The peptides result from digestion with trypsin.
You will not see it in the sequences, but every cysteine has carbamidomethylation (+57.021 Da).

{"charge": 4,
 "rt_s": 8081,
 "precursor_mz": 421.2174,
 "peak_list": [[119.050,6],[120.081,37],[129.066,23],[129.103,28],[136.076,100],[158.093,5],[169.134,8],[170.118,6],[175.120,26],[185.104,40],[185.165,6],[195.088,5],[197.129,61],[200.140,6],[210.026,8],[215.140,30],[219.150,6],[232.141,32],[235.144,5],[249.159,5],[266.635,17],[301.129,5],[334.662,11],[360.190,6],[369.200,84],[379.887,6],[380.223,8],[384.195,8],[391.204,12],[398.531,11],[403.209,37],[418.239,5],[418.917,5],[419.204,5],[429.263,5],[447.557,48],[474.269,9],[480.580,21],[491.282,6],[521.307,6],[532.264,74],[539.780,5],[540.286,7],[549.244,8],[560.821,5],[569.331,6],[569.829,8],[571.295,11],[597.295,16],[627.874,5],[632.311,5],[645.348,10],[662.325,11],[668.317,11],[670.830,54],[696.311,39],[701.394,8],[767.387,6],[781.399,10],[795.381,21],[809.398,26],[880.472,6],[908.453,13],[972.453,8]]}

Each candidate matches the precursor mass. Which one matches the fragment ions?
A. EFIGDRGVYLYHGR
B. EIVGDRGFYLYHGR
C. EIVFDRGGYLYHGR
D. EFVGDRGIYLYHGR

Choice C, EIVFDRGGYLYHGR. Matching b and y ions: 7 for A, 10 for B, 14 for C and 7 for D.

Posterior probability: 99%
Peak labels: 120.08 [F immonium], 136.08 [Y immonium], 158.09 [y1-NH3], 175.12 [y1], 185.10 [y3^2], 195.09 [internal-HG], 215.14 [a2], 232.14 [y2], 266.64 [y4^2], 301.13 [internal-YH], 360.19 [y9^3], 369.20 [y3], 398.53 [y10^3], 419.20 [internal-FDR], 447.56 [y11^3], 480.58 [y12^3], 532.26 [y4], 539.78 [y9^2], 597.30 [y10^2], 645.35 [y5], 670.83 [y11^2]